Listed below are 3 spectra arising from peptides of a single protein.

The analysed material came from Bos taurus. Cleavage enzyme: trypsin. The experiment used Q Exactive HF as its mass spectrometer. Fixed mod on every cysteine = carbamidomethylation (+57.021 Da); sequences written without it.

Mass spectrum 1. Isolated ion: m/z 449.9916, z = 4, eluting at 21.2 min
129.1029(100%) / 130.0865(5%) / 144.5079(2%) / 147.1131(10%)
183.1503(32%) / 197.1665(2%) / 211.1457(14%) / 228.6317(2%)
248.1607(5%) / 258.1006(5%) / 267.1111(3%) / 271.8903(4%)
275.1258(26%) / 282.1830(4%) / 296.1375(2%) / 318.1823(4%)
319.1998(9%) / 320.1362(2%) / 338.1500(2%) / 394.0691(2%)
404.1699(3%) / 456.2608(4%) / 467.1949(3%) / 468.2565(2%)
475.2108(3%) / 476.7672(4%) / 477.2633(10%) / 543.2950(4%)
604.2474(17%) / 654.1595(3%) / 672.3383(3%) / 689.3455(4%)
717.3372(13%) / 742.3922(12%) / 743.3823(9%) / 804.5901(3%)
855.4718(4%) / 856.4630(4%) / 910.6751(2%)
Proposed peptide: HHEAELKPLAQSHATK
Reliability: 99%
Runners-up: none
Annotated peaks:
y1-18 129.1029
b2 275.1258
b5 604.2474
b6 717.3372
y7 742.3922
y1 147.1131
y3 319.1998
y1-17 130.0865
y2 248.1607
y9^2+ 476.7672
y9^3+ 318.1823
internal PLA 282.1830
y5 543.2950
y8 855.4718
y4 456.2608
a6 689.3455
internal HEAE 467.1949
b4 475.2108
b3 404.1699
y9-17^2+ 468.2565
y4^2+ 228.6317
internal HEA-18 320.1362
internal HEA 338.1500
internal SHA 296.1375

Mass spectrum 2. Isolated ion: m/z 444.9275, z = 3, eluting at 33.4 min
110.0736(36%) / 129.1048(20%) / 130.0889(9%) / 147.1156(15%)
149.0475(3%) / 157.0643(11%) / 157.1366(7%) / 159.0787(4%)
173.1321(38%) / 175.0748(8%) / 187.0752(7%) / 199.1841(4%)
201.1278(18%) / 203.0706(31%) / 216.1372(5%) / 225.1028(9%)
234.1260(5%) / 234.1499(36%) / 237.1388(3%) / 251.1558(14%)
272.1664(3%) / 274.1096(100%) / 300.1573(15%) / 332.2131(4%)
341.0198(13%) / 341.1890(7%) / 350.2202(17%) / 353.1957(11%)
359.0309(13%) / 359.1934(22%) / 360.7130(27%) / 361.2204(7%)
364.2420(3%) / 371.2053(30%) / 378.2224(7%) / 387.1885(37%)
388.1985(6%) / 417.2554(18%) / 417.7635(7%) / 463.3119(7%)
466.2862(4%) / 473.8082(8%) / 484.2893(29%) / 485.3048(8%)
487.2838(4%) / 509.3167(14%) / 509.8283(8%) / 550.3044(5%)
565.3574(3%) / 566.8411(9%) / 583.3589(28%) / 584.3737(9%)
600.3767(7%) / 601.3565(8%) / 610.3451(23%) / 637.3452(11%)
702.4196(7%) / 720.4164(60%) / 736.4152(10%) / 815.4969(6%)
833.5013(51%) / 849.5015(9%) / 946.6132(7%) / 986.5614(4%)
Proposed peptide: ISDAIIHVLHSK
Reliability: 99%
Runners-up: none
Annotated peaks:
y6 720.4164
y7 833.5013
b4 387.1885
imm H 110.0736
y3 371.2053
y4 484.2893
y5 583.3589
y6^2+ 360.7130
y11^2+ 610.3451
a4 359.1934
y7^2+ 417.2554
internal IHV 350.2202
internal DAI 300.1573
y1 147.1156
y9^2+ 509.3167
y3-18 353.1957
y10^3+ 378.2224
y7-18 815.4969
y2-18 216.1372

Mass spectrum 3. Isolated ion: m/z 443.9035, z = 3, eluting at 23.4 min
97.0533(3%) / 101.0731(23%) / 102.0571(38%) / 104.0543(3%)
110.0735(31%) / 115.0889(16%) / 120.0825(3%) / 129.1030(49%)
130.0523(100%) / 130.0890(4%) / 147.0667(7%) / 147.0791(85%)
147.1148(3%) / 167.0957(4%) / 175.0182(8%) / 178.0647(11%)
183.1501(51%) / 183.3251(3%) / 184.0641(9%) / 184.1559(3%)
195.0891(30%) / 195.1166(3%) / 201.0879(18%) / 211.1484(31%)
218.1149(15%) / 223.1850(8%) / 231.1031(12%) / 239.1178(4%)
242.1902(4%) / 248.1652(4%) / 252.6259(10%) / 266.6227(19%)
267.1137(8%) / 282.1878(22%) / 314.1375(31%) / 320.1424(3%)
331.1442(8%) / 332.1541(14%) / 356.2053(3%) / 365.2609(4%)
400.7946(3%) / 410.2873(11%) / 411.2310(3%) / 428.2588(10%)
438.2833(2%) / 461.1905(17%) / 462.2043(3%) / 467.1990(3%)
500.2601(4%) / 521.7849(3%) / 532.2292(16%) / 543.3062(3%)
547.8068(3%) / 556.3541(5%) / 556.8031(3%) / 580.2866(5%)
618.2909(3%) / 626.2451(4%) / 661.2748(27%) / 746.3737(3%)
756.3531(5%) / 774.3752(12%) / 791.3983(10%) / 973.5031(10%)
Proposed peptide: GHHEAELKPLAQ
Reliability: 99%
Runners-up: none
Annotated peaks:
y1-17 130.0523
y1 147.0791
internal PL-28 183.1501
imm E 102.0571
imm H 110.0735
internal PL 211.1484
b3-18 314.1375
b2 195.0891
b6 661.2748
imm Q 101.0731
b5^2+ 266.6227
y2-17 201.0879
b4 461.1905
b5 532.2292
y2 218.1149
b3 332.1541
b4^2+ 231.1031
b7 774.3752
y4 428.2588
b6^2+ 331.1442
internal HE 267.1137
b7-18 756.3531
y5 556.3541
internal LK 242.1902
b9^2+ 500.2601
internal HE-28 239.1178
a2 167.0957
internal PL-28 iso1 184.1559
y4-17 411.2310
b10^2+ 556.8031
b10-18^2+ 547.8068

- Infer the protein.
  Myoglobin (MB, P68082, Equus caballus).

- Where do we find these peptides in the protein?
  GHHEAELKPLAQ (81-92), HHEAELKPLAQSHATK (82-97), ISDAIIHVLHSK (108-119).

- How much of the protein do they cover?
  The peptides cover 29 of the 154 residues, i.e. 19%.